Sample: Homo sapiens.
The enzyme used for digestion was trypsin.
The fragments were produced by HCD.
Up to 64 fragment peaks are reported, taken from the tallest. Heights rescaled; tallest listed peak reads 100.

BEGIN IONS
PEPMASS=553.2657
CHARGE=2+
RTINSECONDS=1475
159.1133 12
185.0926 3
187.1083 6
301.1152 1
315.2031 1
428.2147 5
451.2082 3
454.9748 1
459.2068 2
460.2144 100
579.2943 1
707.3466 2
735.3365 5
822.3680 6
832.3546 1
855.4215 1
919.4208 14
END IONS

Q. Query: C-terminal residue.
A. Lysine (K).

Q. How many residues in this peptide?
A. Length: 11 residues.

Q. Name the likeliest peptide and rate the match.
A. SVPSGSEM[Oxidation]PAK
Reliability: confident, 99%

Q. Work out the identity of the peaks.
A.
y9++	460.2144
y9	919.4208
a2	159.1133
b2	187.1083
y8	822.3680
y7	735.3365
b5	428.2147
y9-H2O++	451.2082
int(PS)	185.0926
y3	315.2031
y9-CH4SO	855.4215

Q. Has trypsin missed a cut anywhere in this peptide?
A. Missed sites: 0.

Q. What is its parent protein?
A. Stromelysin-2 (MMP10, P09238), residues 278 to 288.

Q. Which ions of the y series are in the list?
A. y3, y7, y8 and y9.